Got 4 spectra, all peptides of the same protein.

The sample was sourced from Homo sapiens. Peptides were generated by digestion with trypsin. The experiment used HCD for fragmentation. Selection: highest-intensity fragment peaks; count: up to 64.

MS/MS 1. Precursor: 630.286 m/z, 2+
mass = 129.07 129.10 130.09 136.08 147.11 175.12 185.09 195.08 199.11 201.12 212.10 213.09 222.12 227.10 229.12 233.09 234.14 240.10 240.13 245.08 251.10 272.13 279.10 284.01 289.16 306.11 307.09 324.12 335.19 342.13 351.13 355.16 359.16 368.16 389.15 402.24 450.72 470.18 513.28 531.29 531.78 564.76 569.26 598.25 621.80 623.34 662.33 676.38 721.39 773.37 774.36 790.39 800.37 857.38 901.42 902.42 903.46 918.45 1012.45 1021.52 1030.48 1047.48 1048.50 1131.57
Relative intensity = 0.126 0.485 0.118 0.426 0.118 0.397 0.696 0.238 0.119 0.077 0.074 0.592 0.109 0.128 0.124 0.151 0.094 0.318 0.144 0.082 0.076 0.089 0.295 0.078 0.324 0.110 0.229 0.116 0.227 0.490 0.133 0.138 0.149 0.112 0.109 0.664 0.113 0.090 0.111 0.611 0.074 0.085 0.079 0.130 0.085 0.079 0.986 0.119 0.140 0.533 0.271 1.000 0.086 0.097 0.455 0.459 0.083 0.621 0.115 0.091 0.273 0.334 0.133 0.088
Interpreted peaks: 175.12 = y1; 289.16 = y2; 402.24 = y3; 531.29 = y4; 662.33 = y5; 790.39 = y6; 918.45 = y7; 1047.48 = y8; 213.09 = b2; 342.13 = b3; 470.18 = b4; 598.25 = b5; 272.13 = y2-NH3; 513.28 = y4-H2O; 773.37 = y6-NH3; 901.42 = y7-NH3; 450.72 = y7-H2O(2+); 1030.48 = y8-NH3; 195.08 = b2-H2O; 324.12 = b3-H2O; 185.09 = a2; 199.11 = int PE-CO; 227.10 = int PE; 355.16 = int PEQ; 389.15 = int QME; 902.42 = y7-NH3 M+1
Suggested sequence: DPEQQMELNR
Probability correct: 0.99
Other contenders: none in contention

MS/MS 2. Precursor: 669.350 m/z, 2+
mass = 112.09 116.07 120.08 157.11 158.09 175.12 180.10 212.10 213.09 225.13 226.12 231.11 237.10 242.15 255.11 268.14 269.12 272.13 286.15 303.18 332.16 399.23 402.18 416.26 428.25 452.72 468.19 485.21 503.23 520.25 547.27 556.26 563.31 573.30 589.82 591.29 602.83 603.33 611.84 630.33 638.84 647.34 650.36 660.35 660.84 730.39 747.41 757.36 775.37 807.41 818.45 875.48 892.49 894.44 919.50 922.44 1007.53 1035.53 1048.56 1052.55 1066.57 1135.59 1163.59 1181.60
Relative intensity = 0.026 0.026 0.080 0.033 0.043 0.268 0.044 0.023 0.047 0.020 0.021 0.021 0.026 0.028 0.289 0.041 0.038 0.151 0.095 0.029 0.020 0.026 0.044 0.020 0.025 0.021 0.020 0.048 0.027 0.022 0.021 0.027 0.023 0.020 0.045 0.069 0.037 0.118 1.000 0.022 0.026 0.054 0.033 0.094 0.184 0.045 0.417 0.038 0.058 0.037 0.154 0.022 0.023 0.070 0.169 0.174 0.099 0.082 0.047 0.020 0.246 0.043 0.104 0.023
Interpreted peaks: 175.12 = y1; 303.18 = y2; 416.26 = y3; 650.36 = y5; 747.41 = y6; 818.45 = y7; 919.50 = y8; 1066.57 = y9; 611.84 = y10(2+); 272.13 = b2; 520.25 = b4; 591.29 = b5; 775.37 = b7; 922.44 = b8; 1035.53 = b9; 1163.59 = b10; 157.11 = y1-H2O; 158.09 = y1-NH3; 286.15 = y2-NH3; 399.23 = y3-NH3; 730.39 = y6-NH3; 1048.56 = y9-H2O; 602.83 = y10-H2O(2+); 603.33 = y10-NH3(2+); 255.11 = b2-NH3; 402.18 = b3-NH3; 503.23 = b4-NH3; 757.36 = b7-H2O; 452.72 = b8-H2O(2+); 894.44 = a8; 1007.53 = a9; 1135.59 = a10; 660.35 = parent-H2O(2+); 660.84 = parent-NH3(2+); 242.15 = int IQ; 332.16 = int PSF; 573.30 = int PSFIQ; 112.09 = imm R-NH3; 120.08 = imm F
Suggested sequence: DRFTAPSFIQR
Probability correct: 0.99
Other contenders: none in contention

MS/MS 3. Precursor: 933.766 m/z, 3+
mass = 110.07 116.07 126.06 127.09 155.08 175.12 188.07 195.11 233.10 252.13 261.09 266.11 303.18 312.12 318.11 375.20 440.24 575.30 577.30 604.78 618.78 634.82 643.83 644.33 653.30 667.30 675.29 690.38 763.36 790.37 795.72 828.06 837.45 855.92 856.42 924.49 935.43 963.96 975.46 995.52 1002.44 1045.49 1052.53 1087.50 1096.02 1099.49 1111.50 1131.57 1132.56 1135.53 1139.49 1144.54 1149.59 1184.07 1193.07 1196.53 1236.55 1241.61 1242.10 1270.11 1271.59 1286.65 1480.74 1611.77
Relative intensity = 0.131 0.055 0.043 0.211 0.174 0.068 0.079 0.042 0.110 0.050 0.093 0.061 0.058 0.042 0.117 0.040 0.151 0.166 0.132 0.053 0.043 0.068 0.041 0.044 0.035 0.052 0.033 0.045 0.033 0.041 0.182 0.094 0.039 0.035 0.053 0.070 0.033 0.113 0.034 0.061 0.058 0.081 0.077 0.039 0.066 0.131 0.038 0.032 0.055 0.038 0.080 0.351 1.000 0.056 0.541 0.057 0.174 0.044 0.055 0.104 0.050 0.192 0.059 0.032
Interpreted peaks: 175.12 = y1; 303.18 = y2; 440.24 = y3; 577.30 = y4; 690.38 = y5; 837.45 = y6; 924.49 = y7; 995.52 = y8; 1052.53 = y9; 1149.59 = y10; 575.30 = y10(2+); 1286.65 = y11; 643.83 = y11(2+); 1480.74 = y13; 1611.77 = y14; 855.92 = y15(2+); 963.96 = y17(2+); 1045.49 = y18(2+); 1096.02 = y19(2+); 1144.54 = y20(2+); 1193.07 = y21(2+); 828.06 = y22(3+); 1270.11 = y23(2+); 261.09 = b2; 318.11 = b3; 1131.57 = y10-H2O; 1132.56 = y10-NH3; 634.82 = y11-H2O(2+); 1087.50 = y19-NH3(2+); 1135.53 = y20-H2O(2+); 1184.07 = y21-H2O(2+); 233.10 = a2; 127.09 = int GP-CO; 155.08 = int GP; 195.11 = int PP; 252.13 = int GPP; 675.29 = int PPTYSE; 110.07 = imm H; 644.33 = y11(2+) M+1; 856.42 = y15(2+) M+1
Suggested sequence: MEGPPPTYSEVMGHHPGASFLHHQR
Probability correct: 0.99
Other contenders: none in contention

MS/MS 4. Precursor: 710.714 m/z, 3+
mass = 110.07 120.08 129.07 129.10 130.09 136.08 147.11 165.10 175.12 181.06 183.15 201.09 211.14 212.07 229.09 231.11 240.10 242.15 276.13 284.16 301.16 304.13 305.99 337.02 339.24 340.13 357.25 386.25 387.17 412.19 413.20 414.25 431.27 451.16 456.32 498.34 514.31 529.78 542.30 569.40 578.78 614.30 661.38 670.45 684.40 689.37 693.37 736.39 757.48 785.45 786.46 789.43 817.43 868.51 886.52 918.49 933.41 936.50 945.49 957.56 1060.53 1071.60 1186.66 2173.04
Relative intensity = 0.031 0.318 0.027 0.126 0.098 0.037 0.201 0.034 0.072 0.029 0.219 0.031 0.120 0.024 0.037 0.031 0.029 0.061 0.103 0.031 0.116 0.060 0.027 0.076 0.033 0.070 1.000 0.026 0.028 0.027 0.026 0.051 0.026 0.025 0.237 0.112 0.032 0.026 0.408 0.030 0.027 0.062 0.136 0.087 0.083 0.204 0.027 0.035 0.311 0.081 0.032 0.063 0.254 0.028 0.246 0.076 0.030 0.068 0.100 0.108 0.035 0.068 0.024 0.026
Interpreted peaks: 147.11 = y1; 357.25 = y3; 456.32 = y4; 569.40 = y5; 670.45 = y6; 757.48 = y7; 886.52 = y8; 957.56 = y9; 1071.60 = y10; 301.16 = b3; 414.25 = b4; 542.30 = b5; 689.37 = b6; 817.43 = b7; 945.49 = b8; 129.10 = y1-H2O; 130.09 = y1-NH3; 339.24 = y3-H2O; 868.51 = y8-H2O; 578.78 = b10-NH3(2+); 614.30 = b11-NH3(2+); 386.25 = a4; 661.38 = a6; 789.43 = a7; 183.15 = int PI-CO; 201.09 = int AE; 211.14 = int PI; 229.09 = int NN; 242.15 = int LQ; 276.13 = int QF; 120.08 = imm F
Suggested sequence: GSRLQFQQNNAESTIVPIK
Probability correct: 0.99
Other contenders: none in contention

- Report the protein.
  Low-density lipoprotein receptor class A domain-containing protein 4 (LDLRAD4, O15165).

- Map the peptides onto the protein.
  DRFTAPSFIQR (139-149), DPEQQMELNR (193-202), MEGPPPTYSEVMGHHPGASFLHHQR (248-272), GSRLQFQQNNAESTIVPIK (278-296).

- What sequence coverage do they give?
  Coverage = 65/306 residues = 21%.